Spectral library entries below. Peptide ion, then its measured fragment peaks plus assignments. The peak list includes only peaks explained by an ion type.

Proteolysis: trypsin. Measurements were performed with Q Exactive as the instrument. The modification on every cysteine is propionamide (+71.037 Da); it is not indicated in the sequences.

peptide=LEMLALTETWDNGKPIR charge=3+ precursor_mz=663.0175
(243.134 1.00) b2
(215.139 0.67) a2
(385.256 0.46) y3
(1086.571 0.35) y9
(1316.665 0.33) y11
(985.525 0.31) y8
(799.444 0.30) y7
(159.092 0.29) Imm-W
(175.119 0.28) y1
(684.420 0.28) y6
(658.834 0.25) y11++
(316.169 0.23) internal MLA
(374.175 0.23) b3
(185.129 0.22) internal LA
(1215.612 0.20) y10
(751.395 0.19) y13++ iso1
(157.134 0.16) internal LA-CO
(750.895 0.16) y13++
(715.376 0.15) y12++
(543.788 0.13) y9++
(104.053 0.13) Imm-M
(102.056 0.11) Imm-E
(231.097 0.10) internal TE
Assignment confidence: 0.99

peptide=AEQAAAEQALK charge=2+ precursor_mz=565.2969
(173.092 1.00) a2
(129.103 0.96) y1-H2O
(101.072 0.87) Imm-Q
(201.087 0.81) b2
(730.411 0.79) y7
(329.146 0.75) b3
(801.447 0.74) y8
(147.113 0.74) y1
(659.373 0.57) y6
(102.056 0.50) Imm-E
(456.254 0.50) y9-H2O++
(130.087 0.44) y1-NH3
(588.341 0.42) y5
(200.104 0.35) internal QA
(311.136 0.34) b3-H2O
(400.183 0.33) b4
(240.098 0.30) internal EQ-H2O
(331.234 0.28) y3
(912.483 0.25) y9-NH3
(258.108 0.25) internal EQ
Assignment confidence: 0.99